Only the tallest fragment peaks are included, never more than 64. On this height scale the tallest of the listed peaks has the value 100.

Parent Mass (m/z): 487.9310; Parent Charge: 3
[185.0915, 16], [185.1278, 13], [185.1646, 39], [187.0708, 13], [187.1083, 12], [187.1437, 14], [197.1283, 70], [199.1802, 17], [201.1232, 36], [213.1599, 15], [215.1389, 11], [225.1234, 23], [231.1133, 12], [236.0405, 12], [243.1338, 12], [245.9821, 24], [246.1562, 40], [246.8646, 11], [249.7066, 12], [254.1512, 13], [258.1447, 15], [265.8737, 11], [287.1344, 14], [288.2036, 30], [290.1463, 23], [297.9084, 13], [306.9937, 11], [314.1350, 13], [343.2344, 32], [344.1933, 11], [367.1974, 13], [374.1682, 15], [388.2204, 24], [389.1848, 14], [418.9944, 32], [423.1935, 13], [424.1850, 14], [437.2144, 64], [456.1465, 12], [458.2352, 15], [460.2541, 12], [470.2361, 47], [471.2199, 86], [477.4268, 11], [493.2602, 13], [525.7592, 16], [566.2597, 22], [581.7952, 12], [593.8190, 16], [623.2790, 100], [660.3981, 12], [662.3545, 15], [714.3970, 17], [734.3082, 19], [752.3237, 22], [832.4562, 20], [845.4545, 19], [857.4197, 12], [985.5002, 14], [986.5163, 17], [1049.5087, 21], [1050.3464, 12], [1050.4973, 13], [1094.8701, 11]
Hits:
1) IVSIGM[Oxidation]IEHVGYK (90%)
PTMs: oxidation on M6; Molecular formula: C66H108N16O19S; Calculated monoisotopic mass: 1460.7697 Da; Precursor mass error: +1.0 ppm; Explained intensity: 10%; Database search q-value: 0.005; Protein match: Cyclopropane-fatty-acyl-phospholipid synthase (cfa1, Q4W549); Residues: 221-233; Protein's organism: Chlorobaculum tepidum; Neutral mass: 1460.771 Da; Order not fixed by the main ion series: I1-V2, G5-M6, I7-V10, G11-K13
Annotation:
[185.0915, 16] ?, [185.1278, 13] ?, [185.1646, 39] a2, [187.0708, 13] ?, [187.1083, 12] ?, [187.1437, 14] ?, [197.1283, 70] ?, [199.1802, 17] ?, [201.1232, 36] ?, [213.1599, 15] b2, [215.1389, 11] ?, [225.1234, 23] y4-NH3(2+), [231.1133, 12] ?, [236.0405, 12] ?, [243.1338, 12] ?, [245.9821, 24] ?, [246.1562, 40] ?, [246.8646, 11] ?, [249.7066, 12] ?, [254.1512, 13] ?, [258.1447, 15] ?, [265.8737, 11] ?, [287.1344, 14] ?, [288.2036, 30] ?, [290.1463, 23] ?, [297.9084, 13] ?, [306.9937, 11] ?, [314.1350, 13] ?, [343.2344, 32] ?, [344.1933, 11] ?, [367.1974, 13] y3, [374.1682, 15] ?, [388.2204, 24] ?, [389.1848, 14] ?, [418.9944, 32] ?, [423.1935, 13] ?, [424.1850, 14] ?, [437.2144, 64] ?, [456.1465, 12] ?, [458.2352, 15] ?, [460.2541, 12] ?, [470.2361, 47] ?, [471.2199, 86] ?, [477.4268, 11] ?, [493.2602, 13] ?, [525.7592, 16] ?, [566.2597, 22] ?, [581.7952, 12] y10(2+), [593.8190, 16] ?, [623.2790, 100] ?, [660.3981, 12] ?, [662.3545, 15] ?, [714.3970, 17] ?, [734.3082, 19] ?, [752.3237, 22] ?, [832.4562, 20] ?, [845.4545, 19] y7, [857.4197, 12] ?, [985.5002, 14] ?, [986.5163, 17] ?, [1049.5087, 21] y9, [1050.3464, 12] ?, [1050.4973, 13] ?, [1094.8701, 11] ?

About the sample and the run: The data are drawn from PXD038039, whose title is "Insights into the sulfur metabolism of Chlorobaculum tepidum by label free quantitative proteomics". Origin (species): Chlorobaculum tepidum TLS. Label-free proteomics of the green sulfur bacterium Chlorobaculum tepidum at different metabolic states: sulfur production (10 h), start (20 h) and end (40 h) of sulfur consumption after incubation. Whole cell lysates and purified extracellular sulfur globules were analysed. The sample: material: extracellular sulfur globules; time: 20 hours post incubation. Protein cleavage by trypsin. Fragmented using HCD.